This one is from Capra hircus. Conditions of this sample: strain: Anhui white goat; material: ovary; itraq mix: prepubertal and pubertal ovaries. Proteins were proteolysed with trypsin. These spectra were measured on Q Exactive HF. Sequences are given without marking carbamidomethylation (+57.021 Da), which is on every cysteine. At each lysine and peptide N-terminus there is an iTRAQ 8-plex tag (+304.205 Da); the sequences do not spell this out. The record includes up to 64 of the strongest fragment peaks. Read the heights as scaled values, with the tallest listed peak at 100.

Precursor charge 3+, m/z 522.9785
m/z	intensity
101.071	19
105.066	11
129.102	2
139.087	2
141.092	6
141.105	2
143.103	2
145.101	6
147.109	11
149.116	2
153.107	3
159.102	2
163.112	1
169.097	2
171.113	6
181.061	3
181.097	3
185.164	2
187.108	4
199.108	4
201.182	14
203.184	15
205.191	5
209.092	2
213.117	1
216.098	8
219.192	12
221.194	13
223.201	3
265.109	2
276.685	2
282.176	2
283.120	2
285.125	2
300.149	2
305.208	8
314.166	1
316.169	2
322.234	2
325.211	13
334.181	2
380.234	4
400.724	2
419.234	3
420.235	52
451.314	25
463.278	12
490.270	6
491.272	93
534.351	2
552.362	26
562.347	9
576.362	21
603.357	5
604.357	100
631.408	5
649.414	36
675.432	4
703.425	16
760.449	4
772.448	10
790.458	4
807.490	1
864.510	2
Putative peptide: DALVSQPTK
Estimated probability: 99%
Chemical formula: C55[13C]14H119N17[15N]2O21 | Bond coverage: 8 of 8 | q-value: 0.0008 | Observed mass: 1565.914 Da | Residues the ladder does not order: none
Labelled peaks:
mz,ion
101.071,imm. Q
169.097,internal VS-H2O
171.113,internal PT-CO
181.097,internal PT-H2O
187.108,internal VS
199.108,internal PT
216.098,internal SQ
276.685,y2^2
305.208,whole tag
325.211,y3^2
380.234,y4-H2O^2
420.235,b1
451.314,y1
463.278,a2
491.272,b2
534.351,y2-H2O
552.362,y2
576.362,a3
604.357,b3
631.408,y3-H2O
649.414,y3
675.432,a4
703.425,b4
760.449,y4-NH3
772.448,b5-H2O
790.458,b5
864.510,y5